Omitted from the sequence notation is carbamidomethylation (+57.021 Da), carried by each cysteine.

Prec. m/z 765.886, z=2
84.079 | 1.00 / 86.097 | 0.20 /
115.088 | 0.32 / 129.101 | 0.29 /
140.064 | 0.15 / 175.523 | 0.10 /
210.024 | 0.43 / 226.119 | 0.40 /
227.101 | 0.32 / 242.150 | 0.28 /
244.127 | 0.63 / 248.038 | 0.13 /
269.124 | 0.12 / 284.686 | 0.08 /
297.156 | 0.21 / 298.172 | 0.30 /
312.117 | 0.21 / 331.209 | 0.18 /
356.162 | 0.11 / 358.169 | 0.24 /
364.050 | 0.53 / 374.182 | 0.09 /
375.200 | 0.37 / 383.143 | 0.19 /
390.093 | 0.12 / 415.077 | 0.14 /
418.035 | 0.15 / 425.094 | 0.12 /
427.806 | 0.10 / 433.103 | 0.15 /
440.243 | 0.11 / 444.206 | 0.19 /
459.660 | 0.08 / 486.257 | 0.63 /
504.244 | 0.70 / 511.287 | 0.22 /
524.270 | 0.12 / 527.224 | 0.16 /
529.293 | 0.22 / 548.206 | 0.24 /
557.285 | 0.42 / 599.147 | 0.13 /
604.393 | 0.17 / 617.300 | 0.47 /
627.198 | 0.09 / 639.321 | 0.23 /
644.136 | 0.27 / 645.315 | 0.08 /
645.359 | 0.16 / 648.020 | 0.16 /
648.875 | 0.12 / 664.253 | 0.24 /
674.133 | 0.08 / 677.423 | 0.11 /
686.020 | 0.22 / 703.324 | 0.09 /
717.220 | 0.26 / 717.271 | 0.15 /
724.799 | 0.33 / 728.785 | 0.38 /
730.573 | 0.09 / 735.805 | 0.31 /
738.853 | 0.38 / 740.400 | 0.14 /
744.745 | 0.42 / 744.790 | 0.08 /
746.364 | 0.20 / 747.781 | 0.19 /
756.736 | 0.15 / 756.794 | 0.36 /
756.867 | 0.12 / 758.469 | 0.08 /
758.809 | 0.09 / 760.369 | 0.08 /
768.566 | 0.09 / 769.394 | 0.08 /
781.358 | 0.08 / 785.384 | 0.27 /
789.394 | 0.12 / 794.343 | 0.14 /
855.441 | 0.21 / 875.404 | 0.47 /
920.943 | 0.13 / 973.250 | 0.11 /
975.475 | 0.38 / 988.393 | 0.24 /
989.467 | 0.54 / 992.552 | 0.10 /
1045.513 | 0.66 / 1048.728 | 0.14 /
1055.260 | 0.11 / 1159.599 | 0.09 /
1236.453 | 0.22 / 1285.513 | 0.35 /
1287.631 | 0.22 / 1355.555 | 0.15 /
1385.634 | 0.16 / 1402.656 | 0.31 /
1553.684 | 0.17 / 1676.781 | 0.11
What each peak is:
ion	m/z
K-NH3 immonium	84.079
y4	504.244
y9	1045.513
b2	244.127
b4	486.257
y7	875.404
b5	557.285
b2-H2O	226.119
y3	375.200
b2-NH3	227.101
y12	1402.656
b7	785.384
y3-NH3	358.169
b6-NH3	639.321
a5	529.293
y11	1287.631
y6	746.364
L/I immonium	86.097
y12-NH3	1385.634
precursor-H2O++	756.867
ID: KDELAVEELEAER
Posterior probability: 0.99
Modifications: none | Chemical formula: C64H107N17O26 | Theoretical neutral mass: 1529.7573 Da | Intensity explained: 34% | Bond coverage: 8 of 12 | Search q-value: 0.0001 | Observed mass: 1529.757 Da | Residues the ladder does not order: E3-L4, E8-L9, A11-R13

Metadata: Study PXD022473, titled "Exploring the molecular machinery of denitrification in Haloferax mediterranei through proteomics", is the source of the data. Species: Haloferax mediterranei ATCC 33500. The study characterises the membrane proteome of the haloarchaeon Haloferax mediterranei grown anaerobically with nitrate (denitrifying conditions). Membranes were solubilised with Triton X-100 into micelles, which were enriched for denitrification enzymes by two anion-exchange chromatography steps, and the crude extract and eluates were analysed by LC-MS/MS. Sample conditions: strain: R-4 (ATCC 33500); material: membrane fraction (detergent micelles); genotype: wild type; treatment: anaerobic with 50 mM nitrate (denitrifying); time: 6 days anaerobic incubation; medium: 20% salt water with 0.5% yeast extract; extract: Triton X-100 solubilised membrane proteins; method: reversed-phase peptide LC, positive ESI QTOF, Auto MS/MS. Cleavage enzyme: trypsin. The peptide ions were fragmented by CID.